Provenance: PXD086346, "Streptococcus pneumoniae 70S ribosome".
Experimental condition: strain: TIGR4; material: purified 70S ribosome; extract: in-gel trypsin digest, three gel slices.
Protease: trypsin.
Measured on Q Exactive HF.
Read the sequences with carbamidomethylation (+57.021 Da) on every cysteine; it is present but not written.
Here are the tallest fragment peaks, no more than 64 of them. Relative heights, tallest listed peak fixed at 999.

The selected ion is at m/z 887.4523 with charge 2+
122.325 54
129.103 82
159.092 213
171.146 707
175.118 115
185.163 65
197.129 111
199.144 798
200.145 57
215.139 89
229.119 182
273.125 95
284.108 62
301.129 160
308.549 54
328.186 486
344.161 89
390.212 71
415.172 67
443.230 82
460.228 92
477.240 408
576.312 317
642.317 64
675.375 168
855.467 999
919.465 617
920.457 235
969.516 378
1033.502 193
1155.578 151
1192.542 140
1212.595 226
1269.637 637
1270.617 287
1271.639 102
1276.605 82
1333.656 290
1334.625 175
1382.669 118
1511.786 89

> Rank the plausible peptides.
VVEIGGWNPM[Oxidation]VVSSQR - secure

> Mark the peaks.
y8-CH4SO 855.467
b2 199.144
a2 171.146
y12-CH4SO 1269.637
y8 919.465
b3 328.186
y4 477.240
y9-CH4SO 969.516
y5 576.312
imm. W 159.092
y9 1033.502
int. VE 229.119
y6 675.375
int. WN 301.129
y1 175.118
y8²⁺ 460.228
int. PM[Oxidation]V 344.161
y11 1276.605
int. PM[Oxidation]VV 443.230
y3 390.212
int. GGWN 415.172

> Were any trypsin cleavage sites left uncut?
There are none.

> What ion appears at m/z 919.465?
m/z 919.465 represents y8, namely the last 8 residues (PMVVSSQR), charge 1+.

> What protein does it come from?
Glutamyl-aminopeptidase (pepA, A0A0H2URN4), residues 85 to 100.